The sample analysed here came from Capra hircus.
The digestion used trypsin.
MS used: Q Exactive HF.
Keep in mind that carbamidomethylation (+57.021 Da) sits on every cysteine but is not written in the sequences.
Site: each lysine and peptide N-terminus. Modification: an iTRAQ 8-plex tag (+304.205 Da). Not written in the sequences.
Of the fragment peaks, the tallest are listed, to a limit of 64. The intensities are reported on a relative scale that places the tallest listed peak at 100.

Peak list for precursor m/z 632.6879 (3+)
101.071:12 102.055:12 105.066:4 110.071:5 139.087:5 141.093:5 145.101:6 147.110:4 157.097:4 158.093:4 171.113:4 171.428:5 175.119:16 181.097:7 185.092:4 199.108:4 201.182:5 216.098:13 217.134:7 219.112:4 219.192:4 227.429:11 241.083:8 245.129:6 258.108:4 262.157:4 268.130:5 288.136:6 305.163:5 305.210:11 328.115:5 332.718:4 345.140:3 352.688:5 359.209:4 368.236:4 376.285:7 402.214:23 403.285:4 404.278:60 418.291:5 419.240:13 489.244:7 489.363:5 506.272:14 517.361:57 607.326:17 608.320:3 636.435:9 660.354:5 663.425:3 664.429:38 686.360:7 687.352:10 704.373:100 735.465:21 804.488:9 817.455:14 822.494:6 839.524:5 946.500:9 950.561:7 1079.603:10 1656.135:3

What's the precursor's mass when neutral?
Neutral mass = 3 × (m/z − 1.00728) = 1895.042 Da.

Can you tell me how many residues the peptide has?
The peptide has 14 residues.

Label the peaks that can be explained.
175.12 y1, 419.24 y3, 506.27 y4, 607.33 y5, 704.37 y6, 352.69 y6++, 817.46 y7, 946.50 y8, 404.28 b1, 517.36 b2, 664.43 b3, 735.47 b4, 822.49 b5, 950.56 b6, 1079.60 b7, 158.09 y1-NH3, 305.16 y2-NH3, 402.21 y3-NH3, 489.24 y4-NH3, 245.13 y4-NH3++, 686.36 y6-H2O, 687.35 y6-NH3, 804.49 b5-H2O, 376.29 a1, 489.36 a2, 636.44 a3, 157.10 int(SP-CO), 171.11 int(PT-CO), 181.10 int(PT-H2O), 185.09 int(SP), 199.11 int(PT), 216.10 int(SQ), 219.11 int(FA), 258.11 int(QE), 345.14 int(SQE), 101.07 Q immonium, 102.06 E immonium, 305.21 whole tag

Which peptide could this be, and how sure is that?
VLFASQEIPTSPFR
Confidence in the match: 0.99
Other possibilities: nothing close

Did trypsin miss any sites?
Zero missed sites.

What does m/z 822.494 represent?
m/z 822.494 is b5: the first 5 residues (VLFAS), charge 1+.